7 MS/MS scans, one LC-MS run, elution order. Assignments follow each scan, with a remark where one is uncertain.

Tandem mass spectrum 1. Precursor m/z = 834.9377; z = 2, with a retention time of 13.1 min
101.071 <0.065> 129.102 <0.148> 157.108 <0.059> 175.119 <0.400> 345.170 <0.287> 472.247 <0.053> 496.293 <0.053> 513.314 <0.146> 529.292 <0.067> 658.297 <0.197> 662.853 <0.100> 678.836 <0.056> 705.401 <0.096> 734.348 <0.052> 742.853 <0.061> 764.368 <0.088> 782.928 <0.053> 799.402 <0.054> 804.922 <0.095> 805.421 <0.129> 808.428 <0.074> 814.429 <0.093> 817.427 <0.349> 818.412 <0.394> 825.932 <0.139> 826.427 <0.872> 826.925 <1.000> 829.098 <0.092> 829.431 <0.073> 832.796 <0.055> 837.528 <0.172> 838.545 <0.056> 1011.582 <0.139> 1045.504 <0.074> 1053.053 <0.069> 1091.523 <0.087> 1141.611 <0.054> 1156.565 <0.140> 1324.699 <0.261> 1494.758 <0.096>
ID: GMRPSEC(pam)PVKPGAIR [tentative, 40%]
Observed mass: 1667.861 Da
Fragment ions: {"157.108": "y(1)-H2O", "175.119": "y(1)", "345.170": "b(3)", "496.293": "y(5)-NH3", "513.314": "y(5)", "658.297": "b(6)", "662.853": "y(12)(2+)", "825.932": "prec-H2O(2+)", "826.427": "prec-NH3(2+)", "826.925": "prec-NH3(2+) iso1", "837.528": "y(8)", "1011.582": "y(9)", "1156.565": "b(10)", "1324.699": "y(12)", "1494.758": "b(14)"}

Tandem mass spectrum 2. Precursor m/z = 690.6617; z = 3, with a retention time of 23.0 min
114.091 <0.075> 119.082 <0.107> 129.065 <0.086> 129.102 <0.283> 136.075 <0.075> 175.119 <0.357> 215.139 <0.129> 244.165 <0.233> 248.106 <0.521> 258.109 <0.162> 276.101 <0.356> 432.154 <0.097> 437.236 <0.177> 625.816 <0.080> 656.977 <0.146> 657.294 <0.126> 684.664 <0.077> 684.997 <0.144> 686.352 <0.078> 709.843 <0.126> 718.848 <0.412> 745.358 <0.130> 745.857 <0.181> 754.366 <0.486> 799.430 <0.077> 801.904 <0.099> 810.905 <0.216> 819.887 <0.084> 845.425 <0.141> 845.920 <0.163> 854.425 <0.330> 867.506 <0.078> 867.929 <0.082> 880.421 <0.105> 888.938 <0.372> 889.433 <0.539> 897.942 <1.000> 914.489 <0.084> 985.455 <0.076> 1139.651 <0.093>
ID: TC(pam)SSLAGEVYDRAEEGRR [tentative, 40%]
Observed mass: 2068.963 Da
Fragment ions: {"129.065": "int. AG", "136.075": "imm Y", "175.119": "y(1)", "248.106": "a(2)", "258.109": "int. AGE", "276.101": "b(2)", "432.154": "b(4)-H2O", "437.236": "y(7)(2+)", "625.816": "y(10)(2+)", "656.977": "y(17)(3+)", "709.843": "y(12)-H2O(2+)", "718.848": "y(12)(2+)", "745.358": "y(13)-H2O(2+)", "745.857": "y(13)-NH3(2+)", "754.366": "y(13)(2+)", "801.904": "y(14)-H2O(2+)", "810.905": "y(14)(2+)", "845.425": "y(15)-H2O(2+)", "845.920": "y(15)-H2O(2+) iso1", "854.425": "y(15)(2+)", "888.938": "y(16)-H2O(2+)", "889.433": "y(16)-NH3(2+)", "897.942": "y(16)(2+)"}

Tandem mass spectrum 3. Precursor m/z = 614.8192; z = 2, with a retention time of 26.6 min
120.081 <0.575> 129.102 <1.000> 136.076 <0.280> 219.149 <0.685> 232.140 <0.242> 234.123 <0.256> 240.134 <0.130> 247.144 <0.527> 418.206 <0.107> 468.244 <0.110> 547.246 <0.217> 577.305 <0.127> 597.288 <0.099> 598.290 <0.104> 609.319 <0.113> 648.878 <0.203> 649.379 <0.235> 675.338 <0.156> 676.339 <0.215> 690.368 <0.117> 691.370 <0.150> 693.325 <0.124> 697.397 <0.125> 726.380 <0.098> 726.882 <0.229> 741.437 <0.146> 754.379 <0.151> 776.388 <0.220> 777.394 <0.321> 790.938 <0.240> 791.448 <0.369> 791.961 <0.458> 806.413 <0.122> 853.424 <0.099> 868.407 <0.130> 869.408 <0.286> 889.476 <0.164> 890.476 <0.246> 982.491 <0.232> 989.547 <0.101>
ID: VFIDGVEKYSA picked at isotope +1 [good, 85%]
Modifications: none | Formula: C57H86N12O18 | Backbone bonds with an ion: 4 of 10 | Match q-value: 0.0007 | Observed mass: 1227.624 Da (M+1 peak)
Fragment ions: {"120.081": "imm F", "136.076": "imm Y", "219.149": "a(2)", "247.144": "b(2)", "468.244": "y(4)", "597.288": "y(5)", "598.290": "y(5) iso1", "868.407": "y(8)", "869.408": "y(8) iso1"}

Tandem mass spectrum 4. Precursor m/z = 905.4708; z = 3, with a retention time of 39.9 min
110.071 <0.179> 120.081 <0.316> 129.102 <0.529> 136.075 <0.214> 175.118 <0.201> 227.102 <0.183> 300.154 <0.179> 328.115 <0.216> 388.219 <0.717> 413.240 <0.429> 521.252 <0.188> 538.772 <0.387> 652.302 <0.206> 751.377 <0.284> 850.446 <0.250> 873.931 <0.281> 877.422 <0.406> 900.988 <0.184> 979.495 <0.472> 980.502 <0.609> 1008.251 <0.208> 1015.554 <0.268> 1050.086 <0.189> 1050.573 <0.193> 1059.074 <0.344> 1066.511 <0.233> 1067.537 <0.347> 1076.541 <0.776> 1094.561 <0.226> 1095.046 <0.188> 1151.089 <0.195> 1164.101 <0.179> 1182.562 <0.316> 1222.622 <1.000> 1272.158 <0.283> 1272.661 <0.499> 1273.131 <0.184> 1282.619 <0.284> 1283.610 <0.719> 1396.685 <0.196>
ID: none found
Observed mass: 2713.391 Da

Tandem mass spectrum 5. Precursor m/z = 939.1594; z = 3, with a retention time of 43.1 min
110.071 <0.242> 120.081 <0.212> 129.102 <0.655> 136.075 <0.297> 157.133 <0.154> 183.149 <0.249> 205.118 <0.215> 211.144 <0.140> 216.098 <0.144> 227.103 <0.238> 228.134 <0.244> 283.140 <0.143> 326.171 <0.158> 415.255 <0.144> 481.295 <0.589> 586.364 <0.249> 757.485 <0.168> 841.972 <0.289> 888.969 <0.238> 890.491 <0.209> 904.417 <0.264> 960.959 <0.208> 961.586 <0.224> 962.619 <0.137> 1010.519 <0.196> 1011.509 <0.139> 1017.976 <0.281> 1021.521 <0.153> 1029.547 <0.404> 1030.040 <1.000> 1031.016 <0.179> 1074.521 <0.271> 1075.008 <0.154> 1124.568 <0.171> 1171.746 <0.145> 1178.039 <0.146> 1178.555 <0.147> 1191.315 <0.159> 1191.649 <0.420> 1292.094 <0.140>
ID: TNLQNSVPGQPVNLEVDMLAKYVER picked at isotope +1 [speculative, 35%]; or TNLQNSVPGQPVN(deam)LEVDMLAKYVER [speculative, 10%]
Observed mass: 2814.456 Da (M+1 peak)
Fragment ions (first sequence): {"136.075": "imm Y", "216.098": "b(2)", "1021.521": "b(10)-H2O", "1029.547": "y(18)(2+)", "1030.040": "y(18)(2+) iso1", "1124.568": "y(9)"}

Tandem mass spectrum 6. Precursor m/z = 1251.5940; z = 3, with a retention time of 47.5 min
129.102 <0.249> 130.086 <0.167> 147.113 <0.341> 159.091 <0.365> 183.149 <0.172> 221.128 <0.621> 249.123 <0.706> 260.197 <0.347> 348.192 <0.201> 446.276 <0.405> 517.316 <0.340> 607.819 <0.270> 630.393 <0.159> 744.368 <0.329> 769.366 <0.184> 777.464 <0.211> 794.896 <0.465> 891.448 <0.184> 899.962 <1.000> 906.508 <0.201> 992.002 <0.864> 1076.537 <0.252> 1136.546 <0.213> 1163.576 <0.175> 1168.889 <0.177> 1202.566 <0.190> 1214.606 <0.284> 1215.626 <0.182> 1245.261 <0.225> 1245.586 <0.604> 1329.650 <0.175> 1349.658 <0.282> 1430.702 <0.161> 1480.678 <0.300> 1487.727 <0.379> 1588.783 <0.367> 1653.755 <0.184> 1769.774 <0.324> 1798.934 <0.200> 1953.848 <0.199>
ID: TFVTDELNRSWMGCEPSPITGTDGNHEFLAWLK picked at isotope +1 [firm, 99%]
Modifications: none | Formula: C167H247N43O52S2 | Backbone bonds with an ion: 21 of 32 | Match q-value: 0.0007 | Observed mass: 3751.760 Da (M+1 peak)
Fragment ions: {"129.102": "y(1)-H2O", "130.086": "y(1)-NH3", "147.113": "y(1)", "159.091": "imm W", "221.128": "a(2)", "249.123": "b(2)", "260.197": "y(2)", "348.192": "b(3)", "446.276": "y(3)", "517.316": "y(4)", "607.819": "y(10)(2+)", "630.393": "y(5)", "744.368": "y(13)(2+)", "769.366": "b(13)(2+)", "777.464": "y(6)", "794.896": "y(14)(2+)", "891.448": "y(16)-NH3(2+)", "899.962": "y(16)(2+)", "906.508": "y(7)", "992.002": "y(18)(2+)", "1076.537": "b(9)", "1136.546": "y(21)(2+)", "1163.576": "b(10)", "1245.261": "prec-H2O(3+)", "1245.586": "prec-NH3(3+)", "1329.650": "y(11)", "1349.658": "b(11)", "1430.702": "y(12)", "1480.678": "b(12)", "1487.727": "y(13)", "1588.783": "y(14)", "1653.755": "b(30)(2+)", "1769.774": "b(15)", "1798.934": "y(16)", "1953.848": "b(17)"}

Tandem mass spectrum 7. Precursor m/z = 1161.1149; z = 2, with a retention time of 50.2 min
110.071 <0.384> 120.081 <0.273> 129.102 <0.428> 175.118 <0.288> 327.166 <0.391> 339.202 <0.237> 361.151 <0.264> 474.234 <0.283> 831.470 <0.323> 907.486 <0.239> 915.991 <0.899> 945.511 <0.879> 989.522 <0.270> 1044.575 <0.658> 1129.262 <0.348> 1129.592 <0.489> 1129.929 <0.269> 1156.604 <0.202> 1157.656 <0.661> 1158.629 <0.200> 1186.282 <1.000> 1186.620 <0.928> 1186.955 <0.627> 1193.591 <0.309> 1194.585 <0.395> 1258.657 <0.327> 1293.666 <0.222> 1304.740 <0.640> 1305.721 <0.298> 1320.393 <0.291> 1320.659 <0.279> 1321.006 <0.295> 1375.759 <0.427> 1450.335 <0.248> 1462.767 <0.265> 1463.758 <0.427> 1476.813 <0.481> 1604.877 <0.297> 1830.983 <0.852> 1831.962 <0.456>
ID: IINMSSVIGLVGN(deam)IGQANYAASK [speculative, 15%]; or IINMSSVIGLVGNIGQAN(deam)YAASK [speculative, 15%]; or IINMSSVIGLVGNIGQ(deam)ANYAASK [speculative, 10%]; or SQKFFARQNVVHETGLFQGK [speculative, 10%]
Observed mass: 2320.215 Da
Fragment ions (first sequence): {"129.102": "y(1)-H2O", "1194.585": "y(12)", "1293.666": "y(13)", "1463.758": "y(15)", "1831.962": "y(19)-H2O"}

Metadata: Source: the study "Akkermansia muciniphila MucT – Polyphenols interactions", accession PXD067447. Organism: Akkermansia muciniphila ATCC BAA-835. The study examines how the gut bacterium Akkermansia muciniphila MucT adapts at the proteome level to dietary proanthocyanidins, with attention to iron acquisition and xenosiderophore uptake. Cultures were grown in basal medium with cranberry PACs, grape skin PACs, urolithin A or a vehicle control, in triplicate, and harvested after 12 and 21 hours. Sample details: strain: MucT (ATCC BAA-835); material: cells; medium: basal medium; treatment: vehicle control; time: 21 h. Cleavage enzyme: trypsin. Fragment spectra were generated by HCD and measured on Orbitrap Exploris 480.